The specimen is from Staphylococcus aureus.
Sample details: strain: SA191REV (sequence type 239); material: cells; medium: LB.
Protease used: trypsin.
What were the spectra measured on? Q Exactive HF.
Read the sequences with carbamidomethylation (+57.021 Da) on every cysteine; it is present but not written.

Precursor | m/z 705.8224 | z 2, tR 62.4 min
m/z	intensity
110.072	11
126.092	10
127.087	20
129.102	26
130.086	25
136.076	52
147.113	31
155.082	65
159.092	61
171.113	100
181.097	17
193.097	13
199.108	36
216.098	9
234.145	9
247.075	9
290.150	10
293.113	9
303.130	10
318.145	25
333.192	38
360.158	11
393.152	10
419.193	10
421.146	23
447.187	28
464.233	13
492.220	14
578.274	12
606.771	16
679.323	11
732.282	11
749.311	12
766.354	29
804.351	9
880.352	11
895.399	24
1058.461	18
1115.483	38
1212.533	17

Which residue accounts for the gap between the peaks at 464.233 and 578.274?
Delta = 114.041; match: asparagine (N) (residue mass 114.043).

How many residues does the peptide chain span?
12 amino acid residues.

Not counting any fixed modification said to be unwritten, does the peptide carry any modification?
Nope.

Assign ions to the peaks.
y1 147.113 | y2 333.192 | y3 464.233 | y4 578.274 | y5 679.323 | y6 766.354 | y7 895.399 | y8 1058.461 | y9 1115.483 | y10 1212.533 | y10++ 606.771 | b2 199.108 | y1-H2O 129.102 | y1-NH3 130.086 | b2-H2O 181.097 | a2 171.113 | int PG-CO 127.087 | int PG 155.082 | int TN 216.098 | int YE 293.113 | int STN 303.130 | int PGY 318.145 | int TPGY 419.193 | int PGYE 447.187 | Y immonium 136.076 | W immonium 159.092

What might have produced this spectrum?
PTPGYESTNMWK
How sure: 0.99

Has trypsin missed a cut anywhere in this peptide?
None were missed.

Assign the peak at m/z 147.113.
That's y1 at m/z 147.113, in other words the last residue (K), charge 1+.